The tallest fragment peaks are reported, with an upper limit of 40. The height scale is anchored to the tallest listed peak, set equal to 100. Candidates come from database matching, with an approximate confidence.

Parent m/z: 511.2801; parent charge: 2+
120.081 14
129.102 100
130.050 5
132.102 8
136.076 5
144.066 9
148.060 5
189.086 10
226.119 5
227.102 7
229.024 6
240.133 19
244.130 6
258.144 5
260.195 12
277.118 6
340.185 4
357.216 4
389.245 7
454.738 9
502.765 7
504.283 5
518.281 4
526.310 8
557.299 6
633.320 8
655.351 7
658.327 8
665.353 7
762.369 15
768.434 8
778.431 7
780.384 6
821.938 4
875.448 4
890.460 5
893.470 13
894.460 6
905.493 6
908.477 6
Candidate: KDIFEEKI, 75%; KDLFEEKI, 25%
Leucine and isoleucine cannot be told apart here.
Fragment annotation (best match):
762.369	b_6
120.081	immonium F
893.470	y_7
260.195	y_2
132.102	y_1
633.320	b_5
389.245	y_3
227.102	b_2-NH3
665.353	y_5
778.431	y_6
502.765	p-NH3^2+
244.130	b_2
890.460	b_7
226.119	b_2-H2O
504.283	b_4
357.216	b_3
340.185	b_3-NH3
518.281	y_4
875.448	y_7-H2O

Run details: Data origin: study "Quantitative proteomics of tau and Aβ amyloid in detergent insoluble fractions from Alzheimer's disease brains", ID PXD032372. The sample originates from Homo sapiens. Sample details: material: frontal cortex; clinical group: Alzheimer's disease. Proteins were digested with Lys-N. Instrument = Orbitrap Eclipse; fragmentation = HCD.